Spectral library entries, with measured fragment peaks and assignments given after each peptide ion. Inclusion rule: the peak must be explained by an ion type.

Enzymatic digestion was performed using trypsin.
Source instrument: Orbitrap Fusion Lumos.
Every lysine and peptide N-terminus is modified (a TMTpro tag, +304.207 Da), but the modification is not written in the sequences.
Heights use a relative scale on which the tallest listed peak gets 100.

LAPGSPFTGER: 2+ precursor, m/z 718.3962
• 175.118=20 (y1)
• 245.128=3 (int. PF)
• 305.214=17 (tag ion)
• 328.165=3 (int. PFT-H2O)
• 344.156=5 (y3-NH3)
• 346.174=5 (int. PFT)
• 361.181=5 (y3)
• 390.303=25 (a1)
• 418.298=75 (b1)
• 445.203=7 (y4-NH3)
• 461.341=5 (a2)
• 462.228=5 (y4)
• 486.233=3 (int. PGSPF)
• 489.335=64 (b2)
• 532.240=4 (int. PFTGE)
• 587.279=2 (int. PGSPFT)
• 643.408=5 (b4)
• 689.322=11 (y6-NH3)
• 702.443=6 (a5)
• 706.349=17 (y6)
• 709.390=12 (p-H2O++)
• 712.431=7 (b5-H2O)
• 730.440=32 (b5)
• 793.382=6 (y7)
• 850.400=7 (y8)
• 929.445=4 (y9-H2O)
• 930.428=14 (y9-NH3)
• 947.455=100 (y9)
• 974.562=5 (b7)
• 1000.478=4 (y10-H2O)
• 1001.465=8 (y10-NH3)
• 1018.493=63 (y10)
• 1075.614=3 (b8)
Match confidence: high